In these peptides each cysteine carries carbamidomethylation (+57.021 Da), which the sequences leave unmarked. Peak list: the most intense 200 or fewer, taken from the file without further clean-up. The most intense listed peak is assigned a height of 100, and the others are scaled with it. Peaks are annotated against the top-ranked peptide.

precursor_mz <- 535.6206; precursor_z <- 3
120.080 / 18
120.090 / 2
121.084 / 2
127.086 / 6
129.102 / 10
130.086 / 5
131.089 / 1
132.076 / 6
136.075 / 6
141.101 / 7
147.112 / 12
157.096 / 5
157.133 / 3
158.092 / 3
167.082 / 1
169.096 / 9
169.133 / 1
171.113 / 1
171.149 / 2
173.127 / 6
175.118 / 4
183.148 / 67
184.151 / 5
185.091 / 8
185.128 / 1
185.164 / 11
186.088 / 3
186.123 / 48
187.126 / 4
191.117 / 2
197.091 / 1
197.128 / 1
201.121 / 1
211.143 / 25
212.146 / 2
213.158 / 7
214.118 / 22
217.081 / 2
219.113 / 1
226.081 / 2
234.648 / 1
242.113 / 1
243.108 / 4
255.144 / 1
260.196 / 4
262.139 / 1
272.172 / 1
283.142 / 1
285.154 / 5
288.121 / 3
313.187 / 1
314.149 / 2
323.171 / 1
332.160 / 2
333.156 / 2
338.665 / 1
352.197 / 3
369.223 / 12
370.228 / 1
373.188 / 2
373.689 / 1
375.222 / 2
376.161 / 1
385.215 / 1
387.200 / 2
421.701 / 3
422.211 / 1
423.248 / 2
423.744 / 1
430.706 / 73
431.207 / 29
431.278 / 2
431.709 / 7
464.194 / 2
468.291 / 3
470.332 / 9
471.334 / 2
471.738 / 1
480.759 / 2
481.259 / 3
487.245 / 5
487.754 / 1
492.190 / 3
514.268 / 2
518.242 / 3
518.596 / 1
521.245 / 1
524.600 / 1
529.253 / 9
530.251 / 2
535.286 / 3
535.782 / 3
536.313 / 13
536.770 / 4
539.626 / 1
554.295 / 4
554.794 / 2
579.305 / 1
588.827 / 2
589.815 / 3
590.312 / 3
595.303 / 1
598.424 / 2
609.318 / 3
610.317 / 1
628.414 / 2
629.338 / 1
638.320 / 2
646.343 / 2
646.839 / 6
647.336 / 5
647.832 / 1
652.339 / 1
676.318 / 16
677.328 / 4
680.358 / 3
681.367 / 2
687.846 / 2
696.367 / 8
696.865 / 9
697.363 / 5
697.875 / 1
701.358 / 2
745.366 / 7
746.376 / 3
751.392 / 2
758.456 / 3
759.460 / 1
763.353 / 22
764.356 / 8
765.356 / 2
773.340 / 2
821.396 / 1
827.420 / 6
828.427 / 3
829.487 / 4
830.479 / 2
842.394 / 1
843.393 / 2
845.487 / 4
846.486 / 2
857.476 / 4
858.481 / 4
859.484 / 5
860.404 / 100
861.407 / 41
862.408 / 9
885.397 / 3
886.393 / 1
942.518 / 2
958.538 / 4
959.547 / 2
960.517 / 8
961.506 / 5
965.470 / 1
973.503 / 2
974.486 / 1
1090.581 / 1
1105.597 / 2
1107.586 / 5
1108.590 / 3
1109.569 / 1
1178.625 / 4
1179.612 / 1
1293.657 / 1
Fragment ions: 147.112 (y1), 260.196 (y2), 470.332 (y4), 598.424 (y5), 758.456 (y6), 845.487 (y7), 423.248 (y7++), 960.517 (y8), 480.759 (y8++), 1107.586 (y9), 554.295 (y9++), 1178.625 (y10), 589.815 (y10++), 646.839 (y11++), 696.367 (y12++), 214.118 (b2), 313.187 (b3), 129.102 (y1-H2O), 130.086 (y1-NH3), 638.320 (y11-NH3++), 197.091 (b2-NH3), 186.123 (a2), 285.154 (int VNA), 333.156 (int NAF), 376.161 (int SCK), 120.080 (immonium F), 121.084 (immonium F isotope), 131.089 (y1-NH3 isotope), 187.126 (a2 isotope), 471.334 (y4 isotope), 554.794 (y9++ isotope), 590.312 (y10++ isotope), 647.336 (y11++ isotope), 647.832 (y11++ 2nd isotope), 696.865 (y12++ isotope), 697.363 (y12++ 2nd isotope), 759.460 (y6 isotope), 846.486 (y7 isotope), 1108.590 (y9 isotope)
Peptide matches:
1. NVVNAFDSCKPLLK [99%]
Calculated mass: 1603.8392 Da | Precursor mass error: +0.5 ppm | Explained intensity: 24% | Bonds covered: 11 of 13 | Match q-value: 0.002 | Protein: Guanyl-specific ribonuclease pgl-1 (pgl-1, Q9TZQ3) | Species: Caenorhabditis elegans | Measured neutral mass: 1603.840 Da | Termini: one end was not made by the enzyme | Residues whose order the peaks leave open: N1-V2, P11-L12

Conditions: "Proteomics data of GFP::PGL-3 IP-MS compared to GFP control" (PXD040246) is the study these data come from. Organism: Caenorhabditis elegans. The sample: material: embryos; treatment: heat stress (26 °C); extract: GFP-Trap immunoprecipitation. Protease: trypsin. The mass spectrometer used was Orbitrap Exploris 480, with HCD as the fragmentation method.